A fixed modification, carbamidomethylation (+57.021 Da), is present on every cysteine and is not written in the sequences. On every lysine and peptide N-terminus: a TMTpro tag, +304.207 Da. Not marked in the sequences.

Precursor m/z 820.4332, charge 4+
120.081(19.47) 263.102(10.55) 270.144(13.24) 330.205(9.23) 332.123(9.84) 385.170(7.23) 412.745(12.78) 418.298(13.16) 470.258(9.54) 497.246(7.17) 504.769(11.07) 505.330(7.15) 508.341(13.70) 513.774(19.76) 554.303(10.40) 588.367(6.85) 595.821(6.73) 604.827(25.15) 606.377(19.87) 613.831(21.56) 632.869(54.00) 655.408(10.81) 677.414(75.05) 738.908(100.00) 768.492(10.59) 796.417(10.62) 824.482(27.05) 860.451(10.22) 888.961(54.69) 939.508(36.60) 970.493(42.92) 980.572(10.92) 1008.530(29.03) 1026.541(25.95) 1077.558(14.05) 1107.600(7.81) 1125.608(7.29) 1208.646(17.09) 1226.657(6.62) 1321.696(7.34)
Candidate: LSTAFDSVTLYGQDPDQRPDIFGK
Chance of being right: 0.99
Modifications: only the fixed ones | Precursor error: -2.4 ppm | Cleavages seen: 19 of 23 | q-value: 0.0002 | Neutral mass: 3277.704 Da
Peak identities: y10^2+ 738.908, b4 677.414, y13^2+ 888.961, y8^2+ 632.869, y14^2+ 970.493, b6 939.508, b7-18 1008.530, b5 824.482, b7 1026.541, b3 606.377, F immonium 120.081, b9-18 1208.646, y16^2+ 1077.558, y2 508.341, b1 418.298, y6 980.572, y3 655.408, y11^2+ 796.417, y4 768.492, int FD 263.102, y12^2+ 860.451, b8-18 1107.600, b8 1125.608, int PDQR 497.246, b2 505.330, b3-18 588.367, b9 1226.657

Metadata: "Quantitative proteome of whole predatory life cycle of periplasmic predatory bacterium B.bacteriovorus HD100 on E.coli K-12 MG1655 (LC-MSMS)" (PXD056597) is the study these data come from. Organism: Bdellovibrio bacteriovorus HD100. Recorded for this sample: strain: HD100 and K-12 MG1655; material: cell pellet; genotype: wild type; medium: Ca/HEPES buffer. Digest: trypsin. The mass spectrometer used for acquisition was Orbitrap Fusion Lumos.